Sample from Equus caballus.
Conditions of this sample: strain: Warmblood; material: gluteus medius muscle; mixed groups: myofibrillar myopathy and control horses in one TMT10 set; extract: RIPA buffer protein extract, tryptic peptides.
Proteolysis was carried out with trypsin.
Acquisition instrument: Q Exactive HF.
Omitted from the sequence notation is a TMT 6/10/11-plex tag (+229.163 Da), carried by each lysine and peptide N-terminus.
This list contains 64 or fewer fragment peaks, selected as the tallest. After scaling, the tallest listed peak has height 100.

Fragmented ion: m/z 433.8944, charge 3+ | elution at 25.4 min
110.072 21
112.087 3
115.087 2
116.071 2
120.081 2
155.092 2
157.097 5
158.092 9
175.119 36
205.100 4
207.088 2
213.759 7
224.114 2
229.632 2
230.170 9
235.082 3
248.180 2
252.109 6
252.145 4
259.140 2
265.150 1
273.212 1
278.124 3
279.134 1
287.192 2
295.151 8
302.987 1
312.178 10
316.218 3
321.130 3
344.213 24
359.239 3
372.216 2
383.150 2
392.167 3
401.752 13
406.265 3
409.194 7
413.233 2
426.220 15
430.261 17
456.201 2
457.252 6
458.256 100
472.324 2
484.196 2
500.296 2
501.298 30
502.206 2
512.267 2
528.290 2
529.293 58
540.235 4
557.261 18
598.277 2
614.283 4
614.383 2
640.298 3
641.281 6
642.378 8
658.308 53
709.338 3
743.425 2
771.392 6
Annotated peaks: 458.26 b2+ | 529.29 b3+ | 658.31 y5+ | 175.12 y1+ | 501.30 a3+ | 344.21 b1+ | 110.07 imm. H | 557.26 y4+ | 430.26 a2+ | 426.22 y3+ | 312.18 y2+ | 158.09 y1-NH3+ | 230.17 cleaved tag | 295.15 y2-NH3+ | 642.38 b4+ | 409.19 y3-NH3+ | 771.39 y6+ | 641.28 y5-NH3+ | 252.11 internal NH | 205.10 y3-NH3++ | 540.24 y4-NH3+ | 112.09 imm. R-NH3 | 316.22 a1+ | 640.30 y5-H2O+ | 224.11 internal NH-CO | 484.20 internal TMNH | 512.27 b3-NH3+ | 614.38 a4+ | 383.15 internal MNH | 743.43 b5+ | 279.13 y4++
Sequence: NNAITMNHR, probability 99%
Modifications: only the fixed ones; Error: -7.9 ppm; Bonds covered: 8 of 8; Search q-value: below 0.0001; Organism: Equus caballus; Measured neutral mass: 1298.661 Da; Order not fixed by the main ion series: none